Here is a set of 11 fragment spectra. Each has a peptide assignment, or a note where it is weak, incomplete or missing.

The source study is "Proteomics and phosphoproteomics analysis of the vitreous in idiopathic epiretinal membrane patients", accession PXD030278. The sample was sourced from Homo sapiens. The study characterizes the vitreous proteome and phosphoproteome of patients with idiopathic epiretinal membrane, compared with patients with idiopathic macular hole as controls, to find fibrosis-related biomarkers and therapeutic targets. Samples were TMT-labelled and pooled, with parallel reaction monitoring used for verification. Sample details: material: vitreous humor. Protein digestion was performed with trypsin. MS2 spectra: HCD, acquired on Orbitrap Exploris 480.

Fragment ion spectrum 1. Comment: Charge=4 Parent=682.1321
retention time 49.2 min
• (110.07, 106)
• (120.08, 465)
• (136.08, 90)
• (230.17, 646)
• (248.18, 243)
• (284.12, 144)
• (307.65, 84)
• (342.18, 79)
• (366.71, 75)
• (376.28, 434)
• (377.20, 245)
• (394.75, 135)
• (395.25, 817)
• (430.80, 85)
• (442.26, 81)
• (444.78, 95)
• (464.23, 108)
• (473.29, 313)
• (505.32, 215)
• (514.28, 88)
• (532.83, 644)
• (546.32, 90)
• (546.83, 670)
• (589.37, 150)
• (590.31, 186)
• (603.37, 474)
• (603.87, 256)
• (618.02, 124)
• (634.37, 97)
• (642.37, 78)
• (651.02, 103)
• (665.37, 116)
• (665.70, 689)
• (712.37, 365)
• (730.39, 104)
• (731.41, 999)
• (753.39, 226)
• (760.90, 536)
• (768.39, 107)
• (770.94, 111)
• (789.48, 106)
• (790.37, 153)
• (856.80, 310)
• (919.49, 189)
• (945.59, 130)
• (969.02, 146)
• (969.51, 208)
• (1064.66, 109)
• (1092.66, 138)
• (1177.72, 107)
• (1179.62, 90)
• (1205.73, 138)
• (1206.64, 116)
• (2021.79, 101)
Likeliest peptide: [TMT6plex]-K[TMT6plex]SDVGFLPPFPTLDPEEK[TMT6plex] with a sodium ion in place of a proton (+21.982 Da) (unlocalised)
Match probability: 90%
Other contenders: none close
Identified fragments:
mz,ion
120.08,imm. F
230.17,tag ion
342.18,internal-PPF
376.28,y1
395.25,b3^2+
444.78,b4^2+
473.29,b5^2+
505.32,y2
546.83,b6^2+
590.31,y8^2+
603.37,b7^2+
634.37,y3
712.37,y10^2+
731.41,y4
760.90,y11^2+
789.48,b3
919.49,y14^2+
945.59,b5
969.02,y15^2+
969.51,y15^2+ iso1
1064.66,a6
1092.66,b6
1179.62,y8
1205.73,b7

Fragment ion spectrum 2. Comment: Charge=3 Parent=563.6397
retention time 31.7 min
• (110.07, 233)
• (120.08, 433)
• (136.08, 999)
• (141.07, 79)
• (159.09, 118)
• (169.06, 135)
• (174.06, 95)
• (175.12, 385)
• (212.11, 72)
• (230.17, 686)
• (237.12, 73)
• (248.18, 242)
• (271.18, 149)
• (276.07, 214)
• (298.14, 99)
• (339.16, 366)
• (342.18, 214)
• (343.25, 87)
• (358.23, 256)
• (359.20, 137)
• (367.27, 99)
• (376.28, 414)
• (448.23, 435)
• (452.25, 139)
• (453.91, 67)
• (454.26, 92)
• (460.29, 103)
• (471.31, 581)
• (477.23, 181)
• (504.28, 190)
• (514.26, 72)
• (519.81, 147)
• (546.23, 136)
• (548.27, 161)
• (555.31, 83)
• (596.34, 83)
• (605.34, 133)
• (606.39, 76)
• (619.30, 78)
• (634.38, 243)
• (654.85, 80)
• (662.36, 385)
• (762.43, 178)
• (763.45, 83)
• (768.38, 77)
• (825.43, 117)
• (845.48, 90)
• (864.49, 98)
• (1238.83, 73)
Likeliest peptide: [TMT6plex]-QIYQTYGFVPSR with an M+1 precursor
Match probability: 99%
Other contenders: none close
Identified fragments:
mz,ion
120.08,imm. F
136.08,imm. Y
175.12,y1
230.17,tag ion
342.18,y3-NH3
358.23,b1
359.20,y3
471.31,b2
605.34,y5
606.39,a3
634.38,b3
662.36,y6
762.43,b4
825.43,y7
845.48,b5-H2O

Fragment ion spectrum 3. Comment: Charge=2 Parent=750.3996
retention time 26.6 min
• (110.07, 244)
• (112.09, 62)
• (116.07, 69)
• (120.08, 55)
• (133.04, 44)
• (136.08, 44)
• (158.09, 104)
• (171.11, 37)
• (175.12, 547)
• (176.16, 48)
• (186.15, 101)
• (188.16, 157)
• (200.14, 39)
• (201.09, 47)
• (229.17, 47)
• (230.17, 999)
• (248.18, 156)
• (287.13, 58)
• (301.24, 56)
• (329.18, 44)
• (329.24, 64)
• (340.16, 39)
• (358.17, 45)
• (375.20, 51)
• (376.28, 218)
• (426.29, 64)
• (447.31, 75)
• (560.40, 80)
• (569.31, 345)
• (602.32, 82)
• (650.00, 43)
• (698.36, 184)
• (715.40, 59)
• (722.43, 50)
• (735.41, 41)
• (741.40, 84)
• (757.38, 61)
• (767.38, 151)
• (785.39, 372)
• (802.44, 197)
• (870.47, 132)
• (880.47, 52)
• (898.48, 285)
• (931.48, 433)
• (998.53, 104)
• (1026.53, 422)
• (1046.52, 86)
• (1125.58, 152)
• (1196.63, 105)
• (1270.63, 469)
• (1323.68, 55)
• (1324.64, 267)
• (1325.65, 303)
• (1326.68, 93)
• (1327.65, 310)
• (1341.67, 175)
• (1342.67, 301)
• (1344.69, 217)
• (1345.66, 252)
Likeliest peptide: [TMT6plex]-E[Dehydrated]LDESLQVAER
Match probability: 70%
Other contenders: [TMT6plex]-ELD[Dehydrated]ESLQVAER - 15%
The peaks do not settle the modification site.
Identified fragments, assuming the first:
mz,ion
112.09,imm. R-NH3
158.09,y1-NH3
171.11,internal-VA
175.12,y1
201.09,internal-AE
230.17,tag ion
287.13,y2-NH3
329.18,internal-SLQ
358.17,y3-NH3
375.20,y3
426.29,a2
569.31,b3
602.32,y5
698.36,b4
715.40,y6
741.40,prec-H2O^2+
767.38,b5-H2O
785.39,b5
802.44,y7
870.47,a6
880.47,b6-H2O
898.48,b6
931.48,y8
998.53,a7
1026.53,b7
1046.52,y9
1125.58,b8
1196.63,b9

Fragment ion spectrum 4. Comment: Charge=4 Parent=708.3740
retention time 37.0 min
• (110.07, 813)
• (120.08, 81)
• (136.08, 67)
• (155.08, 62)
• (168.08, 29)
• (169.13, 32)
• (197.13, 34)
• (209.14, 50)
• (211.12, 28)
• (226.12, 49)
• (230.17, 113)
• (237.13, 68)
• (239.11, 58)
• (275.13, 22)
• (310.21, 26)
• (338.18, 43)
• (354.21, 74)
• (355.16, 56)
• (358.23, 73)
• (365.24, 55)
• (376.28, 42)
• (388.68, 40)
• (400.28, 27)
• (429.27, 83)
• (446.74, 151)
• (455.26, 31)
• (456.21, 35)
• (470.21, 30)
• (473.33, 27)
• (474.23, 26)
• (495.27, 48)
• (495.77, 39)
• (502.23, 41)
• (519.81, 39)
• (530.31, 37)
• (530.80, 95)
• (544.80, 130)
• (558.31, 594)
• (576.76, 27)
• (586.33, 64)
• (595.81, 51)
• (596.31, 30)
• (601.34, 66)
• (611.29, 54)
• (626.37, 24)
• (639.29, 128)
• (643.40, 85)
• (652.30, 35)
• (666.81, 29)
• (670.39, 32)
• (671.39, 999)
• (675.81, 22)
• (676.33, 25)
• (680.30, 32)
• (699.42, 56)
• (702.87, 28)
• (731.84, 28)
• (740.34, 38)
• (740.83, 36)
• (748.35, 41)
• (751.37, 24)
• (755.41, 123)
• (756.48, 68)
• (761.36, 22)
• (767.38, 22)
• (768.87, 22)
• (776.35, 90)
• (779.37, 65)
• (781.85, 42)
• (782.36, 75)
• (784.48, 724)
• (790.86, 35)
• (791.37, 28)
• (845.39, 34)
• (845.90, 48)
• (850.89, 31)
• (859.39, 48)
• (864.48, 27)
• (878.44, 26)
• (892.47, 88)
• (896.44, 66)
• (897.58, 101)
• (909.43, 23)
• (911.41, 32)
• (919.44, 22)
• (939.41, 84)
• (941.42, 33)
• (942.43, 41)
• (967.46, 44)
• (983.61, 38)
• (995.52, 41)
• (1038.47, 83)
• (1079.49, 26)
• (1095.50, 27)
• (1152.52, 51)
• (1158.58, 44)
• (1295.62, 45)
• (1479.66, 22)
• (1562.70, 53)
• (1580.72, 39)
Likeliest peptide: [TMT6plex]-QAELLLPGAEFHHYVGGPTETHVV
Match probability: 99%
Other contenders: none close
Identified fragments:
mz,ion
110.07,imm. H
120.08,imm. F
136.08,imm. Y
155.08,internal-PG
209.14,internal-HV-CO
211.12,internal-TH-CO
226.12,internal-PGA
230.17,tag ion
237.13,internal-HV
239.11,internal-TH
275.13,internal-HH
338.18,internal-THV
354.21,y3
355.16,internal-PGAE
358.23,b1
429.27,b2
455.26,y4
502.23,internal-PGAEF
530.31,a3
558.31,b3
639.29,internal-PGAEFH
643.40,a4
671.39,b4
756.48,a5
784.48,b5
845.90,y15-H2O^2+
878.44,y9-H2O
896.44,y9
967.46,y18^2+
995.52,y10
1158.58,y11

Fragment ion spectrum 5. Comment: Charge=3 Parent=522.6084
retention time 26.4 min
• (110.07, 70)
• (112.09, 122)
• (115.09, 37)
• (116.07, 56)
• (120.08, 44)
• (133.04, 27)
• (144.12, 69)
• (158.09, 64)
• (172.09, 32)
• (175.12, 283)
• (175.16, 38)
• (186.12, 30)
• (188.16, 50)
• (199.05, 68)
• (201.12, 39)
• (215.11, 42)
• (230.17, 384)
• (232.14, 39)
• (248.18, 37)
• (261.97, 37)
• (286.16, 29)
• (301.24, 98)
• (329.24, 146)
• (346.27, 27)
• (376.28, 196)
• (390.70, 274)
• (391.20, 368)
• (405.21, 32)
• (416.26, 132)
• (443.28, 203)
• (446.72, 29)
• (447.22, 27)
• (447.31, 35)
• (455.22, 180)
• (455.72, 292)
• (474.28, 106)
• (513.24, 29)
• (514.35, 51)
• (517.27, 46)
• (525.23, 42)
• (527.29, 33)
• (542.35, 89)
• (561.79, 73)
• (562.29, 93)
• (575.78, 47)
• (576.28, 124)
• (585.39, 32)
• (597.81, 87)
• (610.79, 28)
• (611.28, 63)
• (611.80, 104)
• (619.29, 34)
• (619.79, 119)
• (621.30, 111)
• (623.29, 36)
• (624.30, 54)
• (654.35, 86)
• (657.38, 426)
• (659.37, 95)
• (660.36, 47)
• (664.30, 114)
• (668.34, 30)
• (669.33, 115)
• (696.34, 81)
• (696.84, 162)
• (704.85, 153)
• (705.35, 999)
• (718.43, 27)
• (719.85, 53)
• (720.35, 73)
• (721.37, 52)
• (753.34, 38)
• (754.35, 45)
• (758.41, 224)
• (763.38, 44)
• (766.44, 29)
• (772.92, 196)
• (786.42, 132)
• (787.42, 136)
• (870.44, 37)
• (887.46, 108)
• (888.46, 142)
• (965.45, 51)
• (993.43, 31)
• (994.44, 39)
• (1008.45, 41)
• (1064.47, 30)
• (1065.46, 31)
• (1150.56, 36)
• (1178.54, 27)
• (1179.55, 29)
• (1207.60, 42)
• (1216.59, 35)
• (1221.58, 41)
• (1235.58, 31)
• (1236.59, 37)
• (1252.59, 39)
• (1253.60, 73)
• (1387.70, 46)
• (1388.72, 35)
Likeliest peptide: [TMT6plex]-VNVDEVGGEALGR with a sodium ion in place of a proton (+21.982 Da); the site is not settled
Match probability: 90%
Other contenders: none close
Identified fragments:
mz,ion
112.09,imm. R-NH3
158.09,y1-NH3
175.12,y1
215.11,y2-NH3
230.17,tag ion
232.14,y2
301.24,a1
329.24,b1
390.70,y8^2+
416.26,y4
443.28,b2
455.22,y9^2+
514.35,a3
542.35,b3
619.29,y12^2+
657.38,b4
664.30,y7-NH3
763.38,y8-NH3
786.42,b5
1150.56,b9

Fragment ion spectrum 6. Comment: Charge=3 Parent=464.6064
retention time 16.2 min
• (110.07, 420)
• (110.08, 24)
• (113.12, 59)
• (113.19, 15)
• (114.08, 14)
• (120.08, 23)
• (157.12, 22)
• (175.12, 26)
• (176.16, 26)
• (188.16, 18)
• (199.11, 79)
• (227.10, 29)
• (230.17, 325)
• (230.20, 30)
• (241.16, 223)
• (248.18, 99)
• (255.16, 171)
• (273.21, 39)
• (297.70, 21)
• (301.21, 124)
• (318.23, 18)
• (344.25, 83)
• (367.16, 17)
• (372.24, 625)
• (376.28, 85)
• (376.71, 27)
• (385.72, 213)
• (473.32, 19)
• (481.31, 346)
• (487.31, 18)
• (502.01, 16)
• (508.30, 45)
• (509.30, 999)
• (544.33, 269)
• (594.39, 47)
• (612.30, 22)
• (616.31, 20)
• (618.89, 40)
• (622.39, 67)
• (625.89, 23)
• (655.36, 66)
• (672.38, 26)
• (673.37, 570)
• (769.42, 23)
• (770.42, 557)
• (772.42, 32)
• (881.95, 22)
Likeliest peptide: [TMT6plex]-AAHIPEN[Ammonia-loss]AK[TMT6plex]
Match probability: 75%
Other contenders: none close
Identified fragments:
mz,ion
110.07,imm. H
199.11,internal-PE-CO
227.10,internal-PE
230.17,tag ion
255.16,b3^2+
273.21,a1
301.21,b1
344.25,a2
372.24,b2
376.28,y1
376.71,y5-H2O^2+
385.72,y5^2+
481.31,a3
509.30,b3
544.33,y3
594.39,a4
622.39,b4
655.36,y4-H2O
673.37,y4
770.42,y5

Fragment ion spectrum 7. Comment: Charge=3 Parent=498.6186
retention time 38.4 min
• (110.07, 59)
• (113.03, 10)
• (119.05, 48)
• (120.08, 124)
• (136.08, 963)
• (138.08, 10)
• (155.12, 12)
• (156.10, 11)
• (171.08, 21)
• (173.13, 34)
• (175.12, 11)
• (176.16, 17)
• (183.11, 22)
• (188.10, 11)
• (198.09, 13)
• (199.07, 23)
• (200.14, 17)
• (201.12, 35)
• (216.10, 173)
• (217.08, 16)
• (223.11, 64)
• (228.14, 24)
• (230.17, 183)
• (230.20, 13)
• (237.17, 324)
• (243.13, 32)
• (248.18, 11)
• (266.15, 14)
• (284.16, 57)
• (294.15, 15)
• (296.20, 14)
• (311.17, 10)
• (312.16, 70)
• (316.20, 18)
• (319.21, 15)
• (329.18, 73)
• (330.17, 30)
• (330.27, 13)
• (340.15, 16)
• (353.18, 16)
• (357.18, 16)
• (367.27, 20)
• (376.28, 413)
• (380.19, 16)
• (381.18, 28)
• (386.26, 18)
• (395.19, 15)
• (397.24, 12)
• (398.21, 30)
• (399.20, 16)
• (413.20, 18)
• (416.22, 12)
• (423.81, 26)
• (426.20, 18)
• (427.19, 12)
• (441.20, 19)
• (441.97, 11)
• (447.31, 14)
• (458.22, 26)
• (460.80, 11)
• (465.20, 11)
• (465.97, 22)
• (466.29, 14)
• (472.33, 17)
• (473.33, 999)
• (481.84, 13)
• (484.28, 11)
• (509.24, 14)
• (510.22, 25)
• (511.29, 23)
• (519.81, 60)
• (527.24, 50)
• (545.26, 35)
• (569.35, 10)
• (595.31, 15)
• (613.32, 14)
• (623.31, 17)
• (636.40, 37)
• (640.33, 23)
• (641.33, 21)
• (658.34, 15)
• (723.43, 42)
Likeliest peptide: TNLESILSYPK[TMT6plex]
Match probability: 99%
Other contenders: none close
Identified fragments:
mz,ion
136.08,imm. Y
173.13,internal-SI-CO
183.11,internal-SI-H2O
188.10,a2
198.09,b2-H2O
199.07,b2-NH3
200.14,internal-NL-CO
201.12,internal-SI
216.10,b2
217.08,internal-ES
228.14,internal-NL
230.17,tag ion
237.17,y2^2+
243.13,internal-LE
311.17,b3-H2O
312.16,b3-NH3
329.18,b3
357.18,internal-NLE
376.28,y1
441.20,b4-NH3
458.22,b4
466.29,y6-H2O^2+
473.33,y2
527.24,b5-H2O
545.26,b5
636.40,y3
640.33,b6-H2O
658.34,b6
723.43,y4

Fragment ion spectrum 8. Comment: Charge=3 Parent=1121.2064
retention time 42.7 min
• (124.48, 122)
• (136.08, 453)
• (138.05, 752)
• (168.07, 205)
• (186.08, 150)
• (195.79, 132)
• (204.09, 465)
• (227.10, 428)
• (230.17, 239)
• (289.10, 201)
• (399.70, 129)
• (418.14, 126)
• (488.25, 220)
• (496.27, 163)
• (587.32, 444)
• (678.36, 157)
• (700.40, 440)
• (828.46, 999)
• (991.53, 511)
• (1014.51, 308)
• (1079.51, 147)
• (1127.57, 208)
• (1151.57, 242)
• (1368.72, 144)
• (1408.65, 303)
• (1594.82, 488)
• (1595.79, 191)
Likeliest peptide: [TMT6plex]-EEVLQYC[Carbamidomethyl]QEMYPELQITNVM[Oxidation]EANQR with an M+1 precursor
Match probability: 40%
Other contenders: [TMT6plex]-EEVLQYC[Carbamidomethyl]QEM[Oxidation]YPELQITNVMEANQR with an M+1 precursor - 30%; [TMT6plex]-EEVLQYC[Carbamidomethyl]QEMYP[Oxidation]ELQITNVMEANQR with an M+1 precursor - 5%
The peaks do not settle the modification site.
Identified fragments, assuming the first:
mz,ion
136.08,imm. Y
227.10,internal-PE
230.17,tag ion
289.10,internal-C[Carbamidomethyl]Q
418.14,internal-C[Carbamidomethyl]QE
488.25,b2
587.32,b3
700.40,b4
828.46,b5
991.53,b6
1127.57,y10-CH4SO
1151.57,b7
1368.72,y12-CH4SO
1408.65,b9

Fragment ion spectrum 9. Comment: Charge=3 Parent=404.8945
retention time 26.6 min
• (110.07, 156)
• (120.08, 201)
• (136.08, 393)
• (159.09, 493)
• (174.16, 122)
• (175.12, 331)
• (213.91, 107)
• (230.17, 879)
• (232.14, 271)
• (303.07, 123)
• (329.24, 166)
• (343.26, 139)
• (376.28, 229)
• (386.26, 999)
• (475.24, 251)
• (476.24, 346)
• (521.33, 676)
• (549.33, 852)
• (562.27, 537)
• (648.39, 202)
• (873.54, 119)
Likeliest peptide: [TMT6plex]-VGYVSGWGR with an M+3 precursor
Match probability: 99%
Other contenders: none close
Identified fragments:
mz,ion
136.08,imm. Y
159.09,imm. W
175.12,y1
230.17,tag ion
232.14,y2
329.24,b1
386.26,b2
475.24,y4
521.33,a3
549.33,b3
562.27,y5
648.39,b4

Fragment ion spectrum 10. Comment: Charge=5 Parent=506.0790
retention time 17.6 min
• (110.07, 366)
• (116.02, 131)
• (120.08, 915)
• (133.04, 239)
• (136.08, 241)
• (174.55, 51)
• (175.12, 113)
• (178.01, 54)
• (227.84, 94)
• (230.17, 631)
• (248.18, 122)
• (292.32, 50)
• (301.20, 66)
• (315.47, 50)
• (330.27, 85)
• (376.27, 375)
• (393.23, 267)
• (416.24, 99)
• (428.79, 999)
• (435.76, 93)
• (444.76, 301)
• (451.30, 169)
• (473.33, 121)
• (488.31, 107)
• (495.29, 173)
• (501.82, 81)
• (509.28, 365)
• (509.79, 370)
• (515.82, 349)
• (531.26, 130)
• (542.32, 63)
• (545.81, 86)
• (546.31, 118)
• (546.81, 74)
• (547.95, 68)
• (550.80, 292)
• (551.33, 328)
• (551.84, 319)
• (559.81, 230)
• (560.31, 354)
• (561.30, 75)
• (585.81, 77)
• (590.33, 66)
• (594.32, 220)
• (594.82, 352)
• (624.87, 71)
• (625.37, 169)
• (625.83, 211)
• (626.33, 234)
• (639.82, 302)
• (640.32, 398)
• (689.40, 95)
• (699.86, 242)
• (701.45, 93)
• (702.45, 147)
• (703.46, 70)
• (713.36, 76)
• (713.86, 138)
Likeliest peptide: [TMT6plex]-ADDK[TMT6plex]ETC[Carbamidomethyl]FAEE[Dehydrated]GK[TMT6plex]K[TMT6plex]
Match probability: 75%
Other contenders: [TMT6plex]-ADDK[TMT6plex]ETC[Carbamidomethyl]FAE[Dehydrated]EGK[TMT6plex]K[TMT6plex] - 15%
The peaks do not settle the modification site.
Identified fragments, assuming the first:
mz,ion
120.08,imm. F
133.04,imm. C(cam)
230.17,tag ion
301.20,b1
376.27,y1
416.24,b2
435.76,b4-H2O^2+
444.76,b4^2+
451.30,y4^2+
509.28,b5^2+
509.79,b5^2+ iso1
515.82,y5^2+
531.26,b3
550.80,b6-H2O^2+
551.33,y6^2+
559.81,b6^2+
624.87,y7^2+
639.82,b7^2+
640.32,b7^2+ iso1
713.36,b8^2+

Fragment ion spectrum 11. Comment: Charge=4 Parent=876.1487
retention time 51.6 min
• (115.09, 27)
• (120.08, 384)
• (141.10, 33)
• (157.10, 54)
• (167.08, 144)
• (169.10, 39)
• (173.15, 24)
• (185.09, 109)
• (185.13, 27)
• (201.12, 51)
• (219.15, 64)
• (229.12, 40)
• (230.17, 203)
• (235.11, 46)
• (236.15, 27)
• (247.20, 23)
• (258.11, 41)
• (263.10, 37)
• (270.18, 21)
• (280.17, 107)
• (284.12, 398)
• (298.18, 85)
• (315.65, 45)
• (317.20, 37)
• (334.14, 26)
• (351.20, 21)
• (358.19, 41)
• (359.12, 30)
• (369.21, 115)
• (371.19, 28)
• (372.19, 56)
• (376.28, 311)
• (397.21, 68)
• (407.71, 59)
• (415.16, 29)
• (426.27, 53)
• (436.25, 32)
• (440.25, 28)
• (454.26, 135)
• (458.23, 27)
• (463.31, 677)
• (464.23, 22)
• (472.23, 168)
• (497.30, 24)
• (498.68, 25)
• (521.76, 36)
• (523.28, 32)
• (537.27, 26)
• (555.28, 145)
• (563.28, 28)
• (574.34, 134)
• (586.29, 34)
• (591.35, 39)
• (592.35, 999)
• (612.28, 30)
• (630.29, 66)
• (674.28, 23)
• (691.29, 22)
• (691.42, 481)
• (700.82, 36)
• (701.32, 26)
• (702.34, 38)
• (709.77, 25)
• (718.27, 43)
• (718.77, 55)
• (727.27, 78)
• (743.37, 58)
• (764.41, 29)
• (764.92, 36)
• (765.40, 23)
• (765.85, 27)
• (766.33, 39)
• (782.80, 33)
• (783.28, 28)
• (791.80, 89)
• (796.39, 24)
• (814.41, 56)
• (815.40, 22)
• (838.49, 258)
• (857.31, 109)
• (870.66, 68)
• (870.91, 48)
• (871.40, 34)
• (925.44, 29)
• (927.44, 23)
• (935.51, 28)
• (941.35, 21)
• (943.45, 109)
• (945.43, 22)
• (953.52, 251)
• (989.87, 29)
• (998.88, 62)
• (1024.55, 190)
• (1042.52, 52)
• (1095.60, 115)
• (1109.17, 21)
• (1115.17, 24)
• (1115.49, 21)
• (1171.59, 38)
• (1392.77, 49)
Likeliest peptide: [TMT6plex]-SH[Oxidation]C[Carbamidomethyl]IAEVENDEMPADLPSLAADFVESK[TMT6plex] and an iron(III) ion in place of three protons (+52.911 Da), position not fixed by the fragments
Match probability: 90%
Other contenders: none close
Identified fragments:
mz,ion
120.08,imm. F
141.10,internal-PA-CO
157.10,internal-PS-CO
167.08,internal-PS-H2O
169.10,internal-PA
185.09,internal-PS
185.13,internal-IA
201.12,internal-SL
229.12,internal-EV
230.17,tag ion
235.11,internal-DF-CO
258.11,internal-AAD
263.10,internal-DF
280.17,internal-LPS-H2O
284.12,internal-PAD
298.18,internal-LPS
315.65,b3^2+
317.20,b1
334.14,internal-ADF
359.12,internal-END
369.21,internal-PSLA
371.19,internal-LAAD
372.19,b4^2+
376.28,y1
397.21,internal-PADL
407.71,b5^2+
415.16,internal-MPAD
463.31,y2
472.23,b6^2+
521.76,b7^2+
555.28,internal-PSLAAD
574.34,y3-H2O
586.29,b8^2+
592.35,y3
612.28,b3-H2O
630.29,b3
691.42,y4
700.82,b10^2+
743.37,b4
782.80,b11-H2O^2+
783.28,b11-NH3^2+
791.80,b11^2+
796.39,b5-H2O
814.41,b5
838.49,y5
857.31,b12^2+
925.44,b6-H2O
935.51,y6-H2O
941.35,b14^2+
943.45,b6
953.52,y6
989.87,b15-H2O^2+
998.88,b15^2+
1024.55,y7
1042.52,b7
1095.60,y8
1392.77,y11